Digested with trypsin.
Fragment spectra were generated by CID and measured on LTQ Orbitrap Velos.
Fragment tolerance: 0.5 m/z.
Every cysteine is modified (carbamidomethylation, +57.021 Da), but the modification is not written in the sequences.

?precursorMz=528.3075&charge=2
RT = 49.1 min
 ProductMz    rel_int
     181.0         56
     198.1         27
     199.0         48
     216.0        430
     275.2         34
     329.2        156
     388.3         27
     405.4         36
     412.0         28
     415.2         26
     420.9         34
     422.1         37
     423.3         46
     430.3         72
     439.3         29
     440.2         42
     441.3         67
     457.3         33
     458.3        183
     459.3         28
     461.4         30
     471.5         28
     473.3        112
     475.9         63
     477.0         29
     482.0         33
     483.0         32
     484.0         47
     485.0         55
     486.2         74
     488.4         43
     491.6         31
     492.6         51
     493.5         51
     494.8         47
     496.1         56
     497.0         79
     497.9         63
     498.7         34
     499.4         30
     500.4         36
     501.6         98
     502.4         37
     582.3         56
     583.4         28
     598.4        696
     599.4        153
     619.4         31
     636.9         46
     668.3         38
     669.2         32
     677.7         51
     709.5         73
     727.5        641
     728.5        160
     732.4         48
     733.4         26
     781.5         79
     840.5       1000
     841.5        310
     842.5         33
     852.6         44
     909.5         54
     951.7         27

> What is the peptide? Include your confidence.
SQIEPLIQK
Reliability: 99%

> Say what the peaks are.
b2-18 198.1, b2 216.0, y2 275.2, b3 329.2, y3 388.3, b4-18 440.2, b4-17 441.3, b4 458.3, b4 M+1 459.3, y5 598.4, y5 M+1 599.4, b6 668.3, y6-18 709.5, y6 727.5, y6 M+1 728.5, b7 781.5, y7 840.5, y7 M+1 841.5, b8 909.5